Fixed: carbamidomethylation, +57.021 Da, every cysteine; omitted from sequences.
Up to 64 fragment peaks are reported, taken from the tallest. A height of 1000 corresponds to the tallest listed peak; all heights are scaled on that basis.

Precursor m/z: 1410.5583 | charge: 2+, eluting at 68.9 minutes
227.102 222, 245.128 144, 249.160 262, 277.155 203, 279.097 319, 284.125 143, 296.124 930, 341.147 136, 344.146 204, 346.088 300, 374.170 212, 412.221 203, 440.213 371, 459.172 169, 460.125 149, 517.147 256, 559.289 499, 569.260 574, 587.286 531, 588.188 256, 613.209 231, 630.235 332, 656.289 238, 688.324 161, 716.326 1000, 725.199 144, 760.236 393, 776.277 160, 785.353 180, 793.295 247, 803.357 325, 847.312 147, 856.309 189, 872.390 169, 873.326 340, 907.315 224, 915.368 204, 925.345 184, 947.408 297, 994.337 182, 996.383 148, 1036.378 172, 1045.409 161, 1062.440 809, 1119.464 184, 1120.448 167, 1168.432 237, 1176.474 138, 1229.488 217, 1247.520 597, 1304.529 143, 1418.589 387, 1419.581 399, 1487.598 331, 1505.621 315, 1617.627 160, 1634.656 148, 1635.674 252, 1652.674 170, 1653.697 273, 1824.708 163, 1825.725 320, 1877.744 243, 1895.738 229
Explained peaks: 296.12 [y(2)]; 925.35 [y(8)]; 996.38 [y(9)]; 1168.43 [y(11)]; 245.13 [b(2)]; 374.17 [b(3)]; 587.29 [b(6)]; 716.33 [b(7)]; 803.36 [b(8)]; 947.41 [b(10)]; 1062.44 [b(11)]; 1119.46 [b(12)]; 1176.47 [b(13)]; 1247.52 [b(14)]; 1304.53 [b(15)]; 1418.59 [b(16)]; 1505.62 [b(17)]; 1652.67 [b(18)]; 1824.71 [b(20)]; 1895.74 [b(21)]; 279.10 [y(2)-NH3]; 785.35 [b(8)-H2O]; 872.39 [b(9)-H2O]; 1045.41 [b(11)-NH3]; 1229.49 [b(14)-H2O]; 1487.60 [b(17)-H2O]; 1634.66 [b(18)-H2O]; 1635.67 [b(18)-NH3]; 1877.74 [b(21)-H2O]; 559.29 [a(6)]; 688.32 [a(7)]; 227.10 [int PE]; 249.16 [int LY-CO]; 277.16 [int LY]; 284.13 [int PEG]; 341.15 [int PEGG]; 344.15 [int DDL]; 346.09 [int DDD]; 440.21 [int PEGGV]; 459.17 [int DDDL]; 1419.58 [b(16) isotope]; 1825.73 [b(20) isotope]
Candidates:
#1 FPEGGVESSGN[+0.9840]GGAGNSFGDAGNDDDLYN - 98%
Chemical formula: C116H162N32O51 | Theoretical neutral mass: 2819.1067 Da | Protein's organism: Sordaria macrospora | Observed mass: 2819.102 Da

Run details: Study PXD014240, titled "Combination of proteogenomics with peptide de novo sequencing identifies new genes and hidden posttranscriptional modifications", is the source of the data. Organism(s): Sordaria macrospora. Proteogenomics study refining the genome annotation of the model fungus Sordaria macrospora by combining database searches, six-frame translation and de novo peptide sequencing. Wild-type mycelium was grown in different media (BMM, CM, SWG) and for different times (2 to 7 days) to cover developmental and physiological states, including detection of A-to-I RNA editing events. Experimental condition: strain: R19027 (wild type); genotype: wild type; genome: PRJNA391581; material: mycelium; time: 7 days; medium: BMM liquid medium; method: trypsin digestion, pH 8. Cleavage enzyme: trypsin.